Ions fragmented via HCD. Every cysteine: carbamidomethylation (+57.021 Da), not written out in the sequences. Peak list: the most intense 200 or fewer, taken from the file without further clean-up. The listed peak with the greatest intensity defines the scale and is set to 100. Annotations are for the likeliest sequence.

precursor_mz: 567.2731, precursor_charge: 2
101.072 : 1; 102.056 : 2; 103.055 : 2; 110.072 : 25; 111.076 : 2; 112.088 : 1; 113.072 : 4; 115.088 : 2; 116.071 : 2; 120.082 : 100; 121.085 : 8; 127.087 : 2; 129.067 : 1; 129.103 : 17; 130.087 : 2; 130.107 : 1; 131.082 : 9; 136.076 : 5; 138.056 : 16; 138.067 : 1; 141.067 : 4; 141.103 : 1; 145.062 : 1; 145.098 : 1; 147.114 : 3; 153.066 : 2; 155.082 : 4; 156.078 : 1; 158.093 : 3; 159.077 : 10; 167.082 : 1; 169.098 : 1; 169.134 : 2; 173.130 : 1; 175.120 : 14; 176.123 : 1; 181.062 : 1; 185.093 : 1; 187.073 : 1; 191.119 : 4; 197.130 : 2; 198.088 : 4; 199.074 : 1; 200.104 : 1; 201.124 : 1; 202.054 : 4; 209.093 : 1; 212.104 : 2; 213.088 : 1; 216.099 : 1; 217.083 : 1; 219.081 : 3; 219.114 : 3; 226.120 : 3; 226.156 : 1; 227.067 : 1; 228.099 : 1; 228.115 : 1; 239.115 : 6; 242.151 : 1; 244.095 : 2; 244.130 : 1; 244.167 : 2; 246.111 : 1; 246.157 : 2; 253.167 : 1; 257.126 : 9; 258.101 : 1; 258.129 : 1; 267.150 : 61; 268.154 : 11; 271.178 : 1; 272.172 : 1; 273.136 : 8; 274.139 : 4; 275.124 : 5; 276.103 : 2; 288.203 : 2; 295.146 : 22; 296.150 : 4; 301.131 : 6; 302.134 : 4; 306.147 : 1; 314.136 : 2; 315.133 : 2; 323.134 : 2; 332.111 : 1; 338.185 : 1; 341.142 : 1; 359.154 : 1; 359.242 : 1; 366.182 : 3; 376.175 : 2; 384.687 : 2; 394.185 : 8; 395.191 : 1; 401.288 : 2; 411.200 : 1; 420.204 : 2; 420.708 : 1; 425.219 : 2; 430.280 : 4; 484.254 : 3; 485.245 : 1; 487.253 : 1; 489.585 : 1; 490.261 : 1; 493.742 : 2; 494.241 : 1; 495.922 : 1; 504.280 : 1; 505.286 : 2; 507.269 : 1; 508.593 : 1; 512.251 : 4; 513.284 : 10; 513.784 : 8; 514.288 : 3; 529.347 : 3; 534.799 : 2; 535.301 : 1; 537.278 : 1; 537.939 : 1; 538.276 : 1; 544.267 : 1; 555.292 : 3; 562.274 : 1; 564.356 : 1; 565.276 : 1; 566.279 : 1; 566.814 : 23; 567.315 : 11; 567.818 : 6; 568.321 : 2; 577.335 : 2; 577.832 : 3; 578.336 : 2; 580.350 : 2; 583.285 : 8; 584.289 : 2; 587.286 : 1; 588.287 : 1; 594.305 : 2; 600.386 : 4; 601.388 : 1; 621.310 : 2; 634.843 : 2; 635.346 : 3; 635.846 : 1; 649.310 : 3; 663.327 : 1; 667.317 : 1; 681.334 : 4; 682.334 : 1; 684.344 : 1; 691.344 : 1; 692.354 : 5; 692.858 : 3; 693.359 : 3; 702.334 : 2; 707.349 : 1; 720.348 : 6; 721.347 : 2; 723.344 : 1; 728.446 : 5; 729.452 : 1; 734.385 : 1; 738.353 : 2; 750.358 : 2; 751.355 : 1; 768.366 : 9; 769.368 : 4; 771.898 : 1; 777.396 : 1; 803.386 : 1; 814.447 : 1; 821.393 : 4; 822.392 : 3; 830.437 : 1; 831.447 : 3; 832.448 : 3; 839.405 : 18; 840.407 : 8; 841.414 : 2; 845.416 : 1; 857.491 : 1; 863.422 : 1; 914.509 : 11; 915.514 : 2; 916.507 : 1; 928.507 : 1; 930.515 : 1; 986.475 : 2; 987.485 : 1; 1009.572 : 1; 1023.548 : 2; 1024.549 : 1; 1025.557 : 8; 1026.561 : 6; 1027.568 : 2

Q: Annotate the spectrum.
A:
- y1-H2O, 102.06
- Imm-H, 110.07
- Imm-H iso1, 111.08
- Imm-F, 120.08
- Imm-F iso1, 121.09
- int(AS-CO), 131.08
- int(AS-H2O), 141.07
- int(AS), 159.08
- int(SL-CO), 173.13
- int(FA-CO), 191.12
- int(SL), 201.12
- int(FA), 219.11
- int(ASS-H2O), 228.10
- y2-H2O, 239.12
- int(ASS), 246.11
- y2, 257.13
- y2 iso1, 258.13
- a2, 267.15
- a2 iso1, 268.15
- int(HH), 275.12
- b2, 295.15
- b2 iso1, 296.15
- int(FAS), 306.15
- a3, 338.19
- b3, 366.18
- y3-H2O, 376.18
- y7++, 384.69
- y3, 394.19
- y3 iso1, 395.19
- y8-H2O++, 411.20
- y8++, 420.20
- y8++ iso1, 420.71
- int(SSLH), 425.22
- y9++, 493.74
- y9++ iso1, 494.24
- y4, 507.27
- y5, 594.31
- y6-H2O, 663.33
- y6, 681.33
- y6 iso1, 682.33
- y7-H2O, 750.36
- y7-H2O iso1, 751.36
- y7, 768.37
- y7 iso1, 769.37
- y8-H2O, 821.39
- y8-H2O iso1, 822.39
- y8, 839.41
- y8 iso1, 840.41
- y8 iso2, 841.41
- y9, 986.48
- y9 iso1, 987.49

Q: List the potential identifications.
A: FFASSSLHHT - 0.90

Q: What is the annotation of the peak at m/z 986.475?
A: The annotation at m/z 986.475 is y9, which stands for the last 9 residues (FASSSLHHT), charge 1+.

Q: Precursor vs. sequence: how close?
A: Theoretical m/z = 567.2724, thus error = +1.3 ppm.

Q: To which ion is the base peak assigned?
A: The peak at m/z 120.082 is the ion Imm-F, which here means the immonium ion of phenylalanine.